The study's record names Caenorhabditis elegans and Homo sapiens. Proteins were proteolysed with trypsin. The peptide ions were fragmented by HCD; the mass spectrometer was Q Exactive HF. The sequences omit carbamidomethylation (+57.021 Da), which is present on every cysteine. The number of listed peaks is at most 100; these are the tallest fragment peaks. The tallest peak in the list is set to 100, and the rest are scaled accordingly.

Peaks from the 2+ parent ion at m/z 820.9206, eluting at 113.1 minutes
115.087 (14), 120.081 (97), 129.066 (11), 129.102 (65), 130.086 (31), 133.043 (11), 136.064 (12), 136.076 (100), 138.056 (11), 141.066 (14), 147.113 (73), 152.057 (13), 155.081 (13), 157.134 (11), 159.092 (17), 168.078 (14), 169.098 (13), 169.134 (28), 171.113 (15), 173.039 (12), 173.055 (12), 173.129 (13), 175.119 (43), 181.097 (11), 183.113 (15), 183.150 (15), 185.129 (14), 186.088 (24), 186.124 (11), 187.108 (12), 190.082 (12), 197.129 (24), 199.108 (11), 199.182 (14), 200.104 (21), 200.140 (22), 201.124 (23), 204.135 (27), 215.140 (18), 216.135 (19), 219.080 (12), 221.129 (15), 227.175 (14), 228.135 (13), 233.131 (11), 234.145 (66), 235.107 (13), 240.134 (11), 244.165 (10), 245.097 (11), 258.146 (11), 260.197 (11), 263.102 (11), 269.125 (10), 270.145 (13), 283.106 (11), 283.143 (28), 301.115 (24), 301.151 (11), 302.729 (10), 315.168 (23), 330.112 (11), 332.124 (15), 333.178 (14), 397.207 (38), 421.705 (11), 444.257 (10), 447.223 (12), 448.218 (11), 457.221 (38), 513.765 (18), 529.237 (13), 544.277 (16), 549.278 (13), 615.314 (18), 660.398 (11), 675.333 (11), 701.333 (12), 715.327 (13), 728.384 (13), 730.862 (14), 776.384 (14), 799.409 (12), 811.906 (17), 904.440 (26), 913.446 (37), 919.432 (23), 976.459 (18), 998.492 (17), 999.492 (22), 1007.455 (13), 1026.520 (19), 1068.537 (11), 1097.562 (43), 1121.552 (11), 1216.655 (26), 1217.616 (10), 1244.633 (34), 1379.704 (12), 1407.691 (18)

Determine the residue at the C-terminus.
It is lysine (K).

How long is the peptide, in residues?
14 residues.

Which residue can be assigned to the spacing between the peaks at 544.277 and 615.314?
The gap is 71.037, which matches alanine (A), residue mass 71.037.

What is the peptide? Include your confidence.
ERQDLEAALAFYSK
Confidence in the match: 0.98

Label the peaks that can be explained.
147.113 [y1]; 234.145 [y2]; 397.207 [y3]; 544.277 [y4]; 615.314 [y5]; 529.237 [b4]; 421.705 [b7 2+]; 913.446 [b8]; 457.221 [b8 2+]; 1026.520 [b9]; 513.765 [b9 2+]; 1097.562 [b10]; 549.278 [b10 2+]; 1244.633 [b11]; 1407.691 [b12]; 129.102 [y1-H2O]; 130.086 [y1-NH3]; 216.135 [y2-H2O]; 269.125 [b2-NH3]; 448.218 [b8-H2O 2+]; 1379.704 [a12]; 811.906 [prec-H2O 2+]; 120.081 [immonium F]; 136.076 [immonium Y]